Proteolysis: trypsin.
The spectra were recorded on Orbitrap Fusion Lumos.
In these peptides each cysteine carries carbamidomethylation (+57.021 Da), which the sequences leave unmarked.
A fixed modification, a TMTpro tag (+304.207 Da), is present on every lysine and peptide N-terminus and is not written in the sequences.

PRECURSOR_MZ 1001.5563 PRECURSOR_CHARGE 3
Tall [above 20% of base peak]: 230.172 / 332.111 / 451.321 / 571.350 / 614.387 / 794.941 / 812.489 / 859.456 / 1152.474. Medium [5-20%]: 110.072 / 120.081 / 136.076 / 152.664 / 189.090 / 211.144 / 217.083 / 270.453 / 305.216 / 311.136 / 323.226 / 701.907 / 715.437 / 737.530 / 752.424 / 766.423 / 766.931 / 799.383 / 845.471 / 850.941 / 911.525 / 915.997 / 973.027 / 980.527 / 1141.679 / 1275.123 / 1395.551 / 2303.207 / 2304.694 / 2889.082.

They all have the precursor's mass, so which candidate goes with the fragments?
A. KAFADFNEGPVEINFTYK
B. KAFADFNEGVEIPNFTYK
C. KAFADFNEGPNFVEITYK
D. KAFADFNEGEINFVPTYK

Chosen: D (KAFADFNEGEINFVPTYK). In terms of matched b and y ions, the counts are 9 for A, 9 for B, 9 for C and 13 for D.

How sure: secure
Fragment ions: imm F at 120.081; imm Y at 136.076; intact tag at 305.216; y1 at 451.321; b5(2+) at 571.350; y2 at 614.387; b7(2+) at 701.907; y3 at 715.437; b1 at 737.530; b8(2+) at 766.423; b8(2+) M+1 at 766.931; b9(2+) at 794.941; y4 at 812.489; b10-NH3(2+) at 850.941; b10(2+) at 859.456; b11(2+) at 915.997; b12(2+) at 973.027; b5 at 1141.679